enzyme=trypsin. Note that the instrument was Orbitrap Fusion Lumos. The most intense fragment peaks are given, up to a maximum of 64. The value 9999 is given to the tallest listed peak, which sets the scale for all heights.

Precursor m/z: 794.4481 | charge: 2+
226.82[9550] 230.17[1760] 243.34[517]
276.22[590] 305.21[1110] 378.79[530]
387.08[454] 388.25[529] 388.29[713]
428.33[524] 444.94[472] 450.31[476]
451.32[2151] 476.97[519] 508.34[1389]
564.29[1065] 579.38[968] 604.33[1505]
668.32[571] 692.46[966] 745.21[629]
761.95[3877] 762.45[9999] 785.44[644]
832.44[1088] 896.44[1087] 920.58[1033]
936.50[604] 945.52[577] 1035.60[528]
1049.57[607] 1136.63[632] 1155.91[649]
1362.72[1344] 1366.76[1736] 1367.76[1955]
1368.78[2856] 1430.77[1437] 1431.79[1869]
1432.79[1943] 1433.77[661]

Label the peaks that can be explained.
305.21 (intact tag), 451.32 (y1), 508.34 (y2), 579.38 (y3), 604.33 (b3-CH4SO), 668.32 (b3), 692.46 (y4), 762.45 (precursor-CH4SO++), 785.44 (precursor-H2O++), 832.44 (b5-CH4SO), 896.44 (b5), 920.58 (y6), 945.52 (b6-CH4SO), 1035.60 (y7)

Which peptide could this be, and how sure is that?
[TMTpro]-M[Oxidation]TDLDLAGK[TMTpro]
Conf.: 0.99

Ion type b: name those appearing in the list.
b3 and b5.

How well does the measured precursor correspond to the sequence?
The theoretical m/z is 794.4490, which gives an error of -1.2 ppm.

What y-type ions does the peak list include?
y1, y2, y3, y4, y6 and y7.